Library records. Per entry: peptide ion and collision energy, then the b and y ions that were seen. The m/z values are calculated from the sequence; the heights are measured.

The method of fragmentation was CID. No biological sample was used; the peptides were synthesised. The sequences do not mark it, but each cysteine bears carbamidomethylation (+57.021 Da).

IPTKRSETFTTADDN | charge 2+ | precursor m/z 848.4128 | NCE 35
[312.1918,1] (b3)
[363.1147,1] (y3)
[406.7349,1] (b7++)
[434.1518,2] (y4)
[440.2867,1] (b4)
[457.2587,1] (b8++)
[535.1995,4] (y5)
[581.3168,2] (b10++)
[596.3879,3] (b5)
[631.8406,6] (b11++)
[636.2471,6] (y6)
[667.3591,16] (b12++)
[683.4199,1] (b6)
[692.8206,2] (y12++)
[724.8726,61] (b13++)
[743.3444,6] (y13++)
[782.3861,100] (b14++)
[783.3156,25] (y7)
[791.8708,20] (y14++)
[812.4625,11] (b7)
[884.3632,2] (y8)
[913.5101,4] (b8)
[1013.4058,1] (y9)
[1060.5786,15] (b9)
[1100.4379,1] (y10)
[1161.6262,6] (b10)
[1256.5389,4] (y11)
[1262.6740,3] (b11)
[1333.7111,2] (b12)
[1384.6339,1] (y12)
[1448.7380,1] (b13)
[1485.6816,1] (y13)
[1563.7649,1] (b14)
[1582.7344,1] (y14)

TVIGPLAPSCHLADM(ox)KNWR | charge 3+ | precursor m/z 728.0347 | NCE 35
[238.1242,1] (y3++)
[302.1717,1] (y4++)
[314.2074,3] (b3)
[361.1983,1] (y2)
[371.2289,4] (b4)
[375.6894,3] (y5++)
[433.2029,1] (y6++)
[468.2816,1] (b5)
[475.2412,1] (y3)
[567.2922,1] (b11++)
[581.3657,4] (b6)
[603.3362,2] (y4)
[623.8343,37] (b12++)
[652.4028,7] (b7)
[659.3528,2] (b13++)
[673.8082,3] (y10++)
[716.8663,20] (b14++)
[717.3243,7] (y11++)
[749.4556,1] (b8)
[750.3716,4] (y5)
[765.8506,63] (y12++)
[790.3840,4] (b15++)
[801.3692,16] (y13++)
[836.4876,2] (b9)
[854.4315,1] (b16++)
[857.9113,6] (y14++)
[865.3985,2] (y6)
[906.4376,87] (y15++)
[911.4529,3] (b17++)
[934.9484,100] (y16++)
[936.4356,28] (y7)
[996.5182,2] (b10)
[1004.4926,3] (b18++)
[1133.5771,1] (b11)
[1186.5786,1] (y9)
[1246.6613,1] (b12)
[1317.6984,1] (b13)
[1432.7253,1] (b14)
[1579.7607,1] (b15)

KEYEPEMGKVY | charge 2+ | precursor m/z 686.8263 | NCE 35
[258.1448,7] (b2)
[281.1496,10] (y2)
[299.1569,1] (y5++)
[324.1554,1] (b5++)
[363.6782,1] (y6++)
[388.6767,1] (b6++)
[409.2445,2] (y3)
[412.2046,1] (y7++)
[421.2082,4] (b3)
[454.1969,1] (b7++)
[466.2660,6] (y4)
[482.7077,1] (b8++)
[546.7551,6] (b9++)
[550.2507,32] (b4)
[558.2575,1] (y9++)
[596.2894,100] (b10++)
[597.3065,43] (y5)
[622.7788,1] (y10++)
[647.3035,2] (b5)
[726.3491,1] (y6)
[776.3461,14] (b6)
[823.4019,46] (y7)
[907.3866,20] (b7)
[952.4445,3] (y8)
[964.4081,20] (b8)
[1092.5031,43] (b9)
[1115.5078,12] (y9)
[1191.5714,1] (b10)
[1244.5504,14] (y10)

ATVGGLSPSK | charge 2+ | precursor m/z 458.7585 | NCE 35
[147.1128,1] (y1)
[173.0921,17] (b2)
[234.1448,2] (y2)
[266.1605,1] (y5++)
[272.1605,2] (b3)
[323.1819,1] (y7++)
[329.1819,15] (b4)
[331.1976,19] (y3)
[372.7162,68] (y8++)
[386.2034,4] (b5)
[418.2296,34] (y4)
[423.2400,7] (y9++)
[499.2875,11] (b6)
[531.3137,10] (y5)
[586.3195,10] (b7)
[588.3351,36] (y6)
[645.3566,100] (y7)
[683.3723,1] (b8)
[744.4250,73] (y8)
[770.4043,4] (b9)
[845.4727,1] (y9)